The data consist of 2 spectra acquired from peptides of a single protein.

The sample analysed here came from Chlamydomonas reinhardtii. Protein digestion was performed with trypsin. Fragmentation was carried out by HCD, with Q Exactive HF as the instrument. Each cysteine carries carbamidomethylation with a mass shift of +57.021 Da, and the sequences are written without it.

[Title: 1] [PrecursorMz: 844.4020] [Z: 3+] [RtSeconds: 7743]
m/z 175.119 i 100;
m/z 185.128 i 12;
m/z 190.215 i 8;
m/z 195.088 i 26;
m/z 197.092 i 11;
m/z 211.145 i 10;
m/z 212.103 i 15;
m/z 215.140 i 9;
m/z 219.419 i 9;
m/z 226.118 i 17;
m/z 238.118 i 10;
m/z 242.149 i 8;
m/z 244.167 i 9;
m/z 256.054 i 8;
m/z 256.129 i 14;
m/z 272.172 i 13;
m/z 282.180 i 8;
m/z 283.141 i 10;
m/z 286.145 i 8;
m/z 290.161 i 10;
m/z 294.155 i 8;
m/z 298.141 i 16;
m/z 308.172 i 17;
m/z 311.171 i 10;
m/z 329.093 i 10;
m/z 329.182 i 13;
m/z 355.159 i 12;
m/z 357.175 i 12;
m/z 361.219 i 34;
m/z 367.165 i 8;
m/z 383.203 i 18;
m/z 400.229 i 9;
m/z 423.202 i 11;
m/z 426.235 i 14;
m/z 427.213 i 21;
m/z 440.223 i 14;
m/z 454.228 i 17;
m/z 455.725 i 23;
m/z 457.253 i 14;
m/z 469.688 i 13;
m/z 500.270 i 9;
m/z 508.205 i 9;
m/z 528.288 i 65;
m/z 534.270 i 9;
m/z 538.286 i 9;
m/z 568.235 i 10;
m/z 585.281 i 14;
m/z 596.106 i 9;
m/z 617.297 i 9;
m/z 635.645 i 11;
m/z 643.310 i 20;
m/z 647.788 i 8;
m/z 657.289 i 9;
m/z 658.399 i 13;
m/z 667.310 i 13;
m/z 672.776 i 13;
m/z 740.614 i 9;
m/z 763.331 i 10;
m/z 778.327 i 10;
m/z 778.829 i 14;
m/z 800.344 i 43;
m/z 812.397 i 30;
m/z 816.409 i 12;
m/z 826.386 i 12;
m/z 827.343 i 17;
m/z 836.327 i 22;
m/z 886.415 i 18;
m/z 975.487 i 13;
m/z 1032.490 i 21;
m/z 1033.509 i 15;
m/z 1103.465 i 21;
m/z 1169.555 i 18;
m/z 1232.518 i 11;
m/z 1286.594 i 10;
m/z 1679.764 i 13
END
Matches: {"PAEGVYVHGLYLEGCGWDAGPQR": "very strong, 99%"}
Peak identities: 175.12 (y1); 528.29 (y5); 455.73 (b9^2); 427.21 (b8^2); 1103.47 (y10); 643.31 (y6); 383.20 (y3-NH3); 886.42 (y8); 308.17 (int. HGL); 454.23 (b5); 226.12 (int. AGP); 298.14 (b3); 440.22 (y4-NH3); 426.24 (a5); 457.25 (y4); 355.16 (b4); 357.18 (int. AEGV); 1232.52 (y11); 283.14 (int. GPQ); 400.23 (y3); 617.30 (b6); 294.16 (int. VHG)

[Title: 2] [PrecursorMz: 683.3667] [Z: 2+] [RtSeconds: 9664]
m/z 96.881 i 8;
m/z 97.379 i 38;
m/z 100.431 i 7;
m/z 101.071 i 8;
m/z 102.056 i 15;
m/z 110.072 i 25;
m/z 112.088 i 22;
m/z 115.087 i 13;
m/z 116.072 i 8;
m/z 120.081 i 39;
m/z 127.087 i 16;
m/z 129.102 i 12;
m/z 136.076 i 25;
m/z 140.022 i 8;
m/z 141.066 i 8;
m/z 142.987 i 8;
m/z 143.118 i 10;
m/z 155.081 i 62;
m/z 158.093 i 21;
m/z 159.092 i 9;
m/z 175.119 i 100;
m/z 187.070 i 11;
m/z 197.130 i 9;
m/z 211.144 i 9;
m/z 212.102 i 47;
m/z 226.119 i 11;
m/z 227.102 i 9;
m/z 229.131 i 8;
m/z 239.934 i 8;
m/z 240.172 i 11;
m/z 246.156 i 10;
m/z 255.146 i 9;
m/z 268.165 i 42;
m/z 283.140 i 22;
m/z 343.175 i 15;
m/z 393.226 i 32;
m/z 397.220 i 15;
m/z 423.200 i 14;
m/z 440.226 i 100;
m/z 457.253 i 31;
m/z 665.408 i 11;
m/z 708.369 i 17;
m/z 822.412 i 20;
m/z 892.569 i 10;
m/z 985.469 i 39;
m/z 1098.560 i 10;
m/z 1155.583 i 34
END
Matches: {"LPGLYNSLDAFR": "very strong, 99%"}
Peak identities: 175.12 (y1); 268.17 (b3); 120.08 (imm(F)); 985.47 (y8); 1155.58 (y10); 393.23 (y3); 136.08 (imm(Y)); 112.09 (imm(R-NH3)); 158.09 (y1-NH3); 822.41 (y7); 708.37 (y6); 240.17 (a3); 1098.56 (y9); 211.14 (b2)

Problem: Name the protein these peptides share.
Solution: AAA+ ATPase domain-containing protein (CHLRE_16g685450v5, A0A2K3CUR8).